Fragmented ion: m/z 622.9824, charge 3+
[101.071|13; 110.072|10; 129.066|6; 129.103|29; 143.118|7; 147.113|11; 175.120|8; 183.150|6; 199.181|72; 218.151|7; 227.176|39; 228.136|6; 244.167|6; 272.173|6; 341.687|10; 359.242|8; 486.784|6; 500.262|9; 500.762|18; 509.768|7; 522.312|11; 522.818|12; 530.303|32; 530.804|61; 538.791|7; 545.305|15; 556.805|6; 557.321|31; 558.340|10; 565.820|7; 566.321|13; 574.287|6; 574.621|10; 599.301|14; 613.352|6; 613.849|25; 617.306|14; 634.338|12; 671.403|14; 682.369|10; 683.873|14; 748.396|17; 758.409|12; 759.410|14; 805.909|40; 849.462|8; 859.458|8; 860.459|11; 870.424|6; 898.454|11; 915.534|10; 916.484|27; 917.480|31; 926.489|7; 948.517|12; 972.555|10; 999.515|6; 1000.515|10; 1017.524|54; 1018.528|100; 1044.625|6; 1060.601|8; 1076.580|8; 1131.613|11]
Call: AGQDEVNRAPFHADAIR
Confidence in the match: 99%
Alternative assignments: none in contention
Molecular formula: C79H123N27O26
Bonds covered: 11 of 16
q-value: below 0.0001
Protein's organism: Nitratidesulfovibrio vulgaris
Measured neutral mass: 1865.925 Da
Peak annotations:
175.120 → y_1
359.242 → y_3
545.305 → y_5
682.369 → y_6
341.687 → y_6++
926.489 → y_8
634.338 → y_11++
683.873 → y_12++
748.396 → y_13++
805.909 → y_14++
898.454 → y_16++
599.301 → y_16+++
129.066 → b_2
101.071 → a_2
617.306 → p-NH3+++
110.072 → imm. H
Apparently also in the isolation window: ILTGTSNPELAK, charge 2, m/z 622.35; its peaks: y_1 147.113, y_2 218.151, b_2 227.176, y_7 758.409, y_8 859.458, y_9 916.484, y_10 1017.524

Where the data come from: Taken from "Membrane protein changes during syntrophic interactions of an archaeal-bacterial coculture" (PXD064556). The study's record names Nitratidesulfovibrio vulgaris str. Hildenborough and Methanococcus maripaludis S2. Sample details: material: whole cells; medium: CCMA medium, anaerobic, 37 °C; time: stationary phase. Digestion of the proteins employed trypsin. The mass spectrometer used was Orbitrap Exploris 480, with HCD as the fragmentation method.